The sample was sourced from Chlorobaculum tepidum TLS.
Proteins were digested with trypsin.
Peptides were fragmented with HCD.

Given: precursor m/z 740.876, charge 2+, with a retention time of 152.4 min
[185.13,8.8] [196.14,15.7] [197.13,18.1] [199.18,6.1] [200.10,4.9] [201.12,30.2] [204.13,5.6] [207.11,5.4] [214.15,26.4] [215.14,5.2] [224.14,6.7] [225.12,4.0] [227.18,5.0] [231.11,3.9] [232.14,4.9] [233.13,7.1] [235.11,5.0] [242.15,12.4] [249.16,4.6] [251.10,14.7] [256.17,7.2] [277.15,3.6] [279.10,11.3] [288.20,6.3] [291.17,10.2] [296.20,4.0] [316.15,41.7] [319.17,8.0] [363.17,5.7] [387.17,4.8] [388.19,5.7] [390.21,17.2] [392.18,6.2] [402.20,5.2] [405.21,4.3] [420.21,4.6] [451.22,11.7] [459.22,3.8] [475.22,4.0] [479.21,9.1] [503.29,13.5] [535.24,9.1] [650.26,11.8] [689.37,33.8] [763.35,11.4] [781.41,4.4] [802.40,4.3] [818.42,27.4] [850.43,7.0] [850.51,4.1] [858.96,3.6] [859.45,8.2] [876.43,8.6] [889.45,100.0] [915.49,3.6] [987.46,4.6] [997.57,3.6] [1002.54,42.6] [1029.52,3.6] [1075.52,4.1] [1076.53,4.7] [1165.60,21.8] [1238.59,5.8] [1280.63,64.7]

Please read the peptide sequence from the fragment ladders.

At charge 2+, a precursor m/z of 740.876 gives a neutral mass of 1479.737 Da.

y series, C-terminal end first, starting from the mass of water plus a proton (19.018):
y2 232.14: +213.12 = tentatively G + R, or N + V, order unknown
y3 319.17: +87.03 = S
y4 390.21: +71.04 = A
y5 503.29: +113.08 = L/I
y6 689.37: +186.08 = W
y7 818.42: +129.05 = E
y8 889.45: +71.03 = A
y9 1002.54: +113.09 = L/I
y10 1165.60: +163.06 = Y
y11 1280.63: +115.03 = D
Whole peptide (MH+) minus the last y ion: 200.11 = tentatively L/I + S, or T + V, order unknown

b series, N-terminal end first, starting from the mass of a proton (1.007):
b2 201.12: +200.11 = tentatively L/I + S, or T + V, order unknown
b3 316.15: +115.03 = D
b4 479.21: +163.06 = Y

Combined: <200.11>DYLAEWLAS<213.12>. These steps give only the mass of each gap. L stands for leucine or isoleucine, which have the same mass.

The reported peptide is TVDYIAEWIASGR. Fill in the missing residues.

200.11 Da is TV, whose residues add up to 200.116.
213.12 Da is GR, whose residues add up to 213.123.
The peptide's calculated mass is 1479.736 Da.

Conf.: 0.99
Labelled peaks: int(IA) (185.13) | b2 (201.12) | y2 (232.14) | int(YI-CO) (249.16) | int(DY-CO) (251.10) | int(YI) (277.15) | int(DY) (279.10) | b3 (316.15) | y3 (319.17) | int(AEW) (387.17) | y4 (390.21) | int(DYI) (392.18) | a4 (451.22) | b4 (479.21) | y5 (503.29) | y6 (689.37) | y7 (818.42) | y8 (889.45) | y9 (1002.54) | y10 (1165.60) | y11 (1280.63)